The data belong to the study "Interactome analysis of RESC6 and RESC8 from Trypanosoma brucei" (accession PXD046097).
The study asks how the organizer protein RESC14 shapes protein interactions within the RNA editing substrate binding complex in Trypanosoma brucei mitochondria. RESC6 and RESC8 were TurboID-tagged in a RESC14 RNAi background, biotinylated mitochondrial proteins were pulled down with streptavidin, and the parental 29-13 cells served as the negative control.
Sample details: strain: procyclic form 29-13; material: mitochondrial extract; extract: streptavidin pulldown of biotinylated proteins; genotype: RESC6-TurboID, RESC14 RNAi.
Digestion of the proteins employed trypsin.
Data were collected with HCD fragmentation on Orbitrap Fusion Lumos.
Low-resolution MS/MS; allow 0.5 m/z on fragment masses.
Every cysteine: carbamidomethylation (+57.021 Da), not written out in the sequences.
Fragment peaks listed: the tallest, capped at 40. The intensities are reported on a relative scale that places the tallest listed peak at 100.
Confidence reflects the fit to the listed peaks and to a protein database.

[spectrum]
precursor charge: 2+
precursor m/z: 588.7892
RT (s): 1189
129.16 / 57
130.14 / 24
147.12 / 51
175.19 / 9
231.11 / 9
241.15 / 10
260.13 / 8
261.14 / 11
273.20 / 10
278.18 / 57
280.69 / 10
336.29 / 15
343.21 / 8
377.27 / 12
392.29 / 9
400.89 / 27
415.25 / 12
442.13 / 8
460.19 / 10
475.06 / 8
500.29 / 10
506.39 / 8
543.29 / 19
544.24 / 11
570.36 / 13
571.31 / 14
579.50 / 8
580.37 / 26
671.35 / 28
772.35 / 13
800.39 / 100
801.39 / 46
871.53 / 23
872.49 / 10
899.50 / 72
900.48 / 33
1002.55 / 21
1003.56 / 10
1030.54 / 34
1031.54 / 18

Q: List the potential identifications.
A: {"REEQQEVMK": 0.99}

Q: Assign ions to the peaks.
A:
147.12 y1
278.18 y2
377.27 y3
506.39 y4
415.25 b3
543.29 b4
671.35 b5
336.29 b5²⁺
800.39 b6
400.89 b6²⁺
899.50 b7
1030.54 b8
260.13 y2-H2O
261.14 y2-NH3
129.16 a1
772.35 a6
1002.55 a8 or y8-H2O
801.39 b6 isotope
900.48 b7 isotope
1031.54 b8 isotope

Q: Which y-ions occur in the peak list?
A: y1, y2, y3 and y4.

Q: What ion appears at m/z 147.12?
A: m/z 147.12 = y1; the last residue (K), charge 1+.

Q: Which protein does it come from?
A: AAA+ ATPase domain-containing protein (Tb06.2N9.620, Q584X8), residues 250 to 258.

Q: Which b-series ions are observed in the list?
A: b3, b4, b5, b6, b7 and b8.